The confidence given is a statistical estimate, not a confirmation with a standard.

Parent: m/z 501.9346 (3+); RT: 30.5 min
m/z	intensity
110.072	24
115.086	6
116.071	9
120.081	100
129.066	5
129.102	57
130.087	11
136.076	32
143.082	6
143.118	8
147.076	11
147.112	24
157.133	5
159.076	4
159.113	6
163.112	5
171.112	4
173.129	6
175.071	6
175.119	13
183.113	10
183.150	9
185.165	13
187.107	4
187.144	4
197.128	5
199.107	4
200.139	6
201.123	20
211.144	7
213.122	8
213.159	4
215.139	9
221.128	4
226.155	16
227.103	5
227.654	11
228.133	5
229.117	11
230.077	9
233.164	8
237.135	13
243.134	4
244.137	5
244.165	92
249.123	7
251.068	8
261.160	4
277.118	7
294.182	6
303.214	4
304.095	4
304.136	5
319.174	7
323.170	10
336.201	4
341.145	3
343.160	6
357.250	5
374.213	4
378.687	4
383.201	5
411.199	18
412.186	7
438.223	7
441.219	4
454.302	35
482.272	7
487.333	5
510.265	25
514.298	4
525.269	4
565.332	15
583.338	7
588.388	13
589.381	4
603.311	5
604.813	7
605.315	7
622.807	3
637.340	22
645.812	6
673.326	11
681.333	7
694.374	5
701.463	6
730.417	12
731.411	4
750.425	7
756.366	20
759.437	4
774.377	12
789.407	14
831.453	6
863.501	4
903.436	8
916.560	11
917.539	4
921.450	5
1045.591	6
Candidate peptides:
  SSVHVYTFEPLPK	very high, 99%
Molecular formula: C71H106N16O20; Error: +3.3 ppm; Intensity explained: 61%; Cleavages seen: 10 of 12; Observed mass: 1502.782 Da
Explained peaks: 147.112: y(1), 244.165: y(2), 357.250: y(3), 454.302: y(4), 227.654: y(4) 2+, 583.338: y(5), 730.417: y(6), 831.453: y(7), 175.071: b(2), 411.199: b(4), 510.265: b(5), 673.326: b(6), 774.377: b(7), 921.450: b(8), 129.102: y(1)-H2O, 130.087: y(1)-NH3, 226.155: y(2)-H2O, 565.332: y(5)-H2O, 756.366: b(7)-H2O, 378.687: b(7)-H2O 2+, 903.436: b(8)-H2O, 147.076: a(2), 383.201: a(4), 482.272: a(5), 159.113: internal-SV-CO, 183.150: internal-PL-CO, 187.107: internal-SV, 199.107: internal-EP-CO, 211.144: internal-PL, 221.128: internal-TF-CO, 227.103: internal-EP, 237.135: internal-VH, 249.123: internal-TF, 277.118: internal-FE, 336.201: internal-VHV, 412.186: internal-YTF, 110.072: imm. H, 120.081: imm. F, 136.076: imm. Y
Probably co-isolated: IDNLESQLTALRK, charge 3, m/z 500.95; its peaks: 229.117: b(2), 303.214: y(2), 343.160: b(3), 487.333: y(4), 701.463: y(6), 916.560: y(8), 1045.591: y(9)

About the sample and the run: Species sampled: Pocillopora acuta. Experimental condition: material: whole larvae (pool of 10); time: planula larva. Protease for the digest: trypsin. Instrument = Q Exactive HF; fragmentation = HCD.